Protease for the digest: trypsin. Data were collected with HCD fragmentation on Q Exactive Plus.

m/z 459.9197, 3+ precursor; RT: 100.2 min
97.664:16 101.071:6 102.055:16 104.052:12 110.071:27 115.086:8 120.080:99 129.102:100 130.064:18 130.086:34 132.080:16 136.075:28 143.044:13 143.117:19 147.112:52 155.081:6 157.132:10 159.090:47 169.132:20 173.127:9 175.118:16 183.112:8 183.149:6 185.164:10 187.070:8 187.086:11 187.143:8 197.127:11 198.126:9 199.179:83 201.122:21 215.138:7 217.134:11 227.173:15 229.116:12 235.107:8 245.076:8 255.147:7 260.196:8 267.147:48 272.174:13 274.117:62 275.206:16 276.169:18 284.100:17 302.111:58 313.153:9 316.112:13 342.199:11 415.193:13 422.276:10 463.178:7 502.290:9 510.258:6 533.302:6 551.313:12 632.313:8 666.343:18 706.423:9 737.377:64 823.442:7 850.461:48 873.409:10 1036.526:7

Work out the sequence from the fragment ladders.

For the precursor at m/z 459.9197 in charge state 3+, the neutral mass is 1376.737 Da.

y series, reading in from the C-terminus, initial value water plus a proton (19.018):
y1 147.112: +128.094 = K
y2 275.206: +128.094 = K
y3 422.276: +147.070 = F
y4 551.313: +129.037 = E
y5 666.343: +115.030 = D
y6 737.377: +71.034 = A
y7 850.461: +113.084 = L/I
y8 1036.526: +186.065 = W
Subtract the last y ion from the whole peptide (MH+): 341.22 = a gap of unknown composition

Series: b; read from: N-terminus; start: a proton (1.007):
b2 227.173: +226.166 = tentatively L/I + L/I
b3 342.199: +115.026 = D

Result: <226.166>DWLADEFKK, incomplete where a mass is shown. I and L are not distinguished.

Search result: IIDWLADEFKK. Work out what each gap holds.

226.166 Da is II, whose residues add up to 226.168.
Its calculated mass is 1376.734 Da, and the precursor gives 1376.737.

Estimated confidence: very high, 99%
Ion assignments:
102.055 E immonium
120.080 F immonium
129.102 y1-H2O
130.086 y1-NH3
147.112 y1
159.090 W immonium
187.070 int(AD)
199.179 a2
201.122 int(ID-CO)
227.173 b2
229.116 int(ID)
245.076 int(DE)
274.117 int(DW-CO)
275.206 y2
276.169 int(FK)
302.111 int(DW)
316.112 int(ADE)
342.199 b3
415.193 int(IDW)
422.276 y3
463.178 int(ADEF)
510.258 y8-NH3^2+
533.302 y4-H2O
551.313 y4
666.343 y5
737.377 y6
850.461 y7
1036.526 y8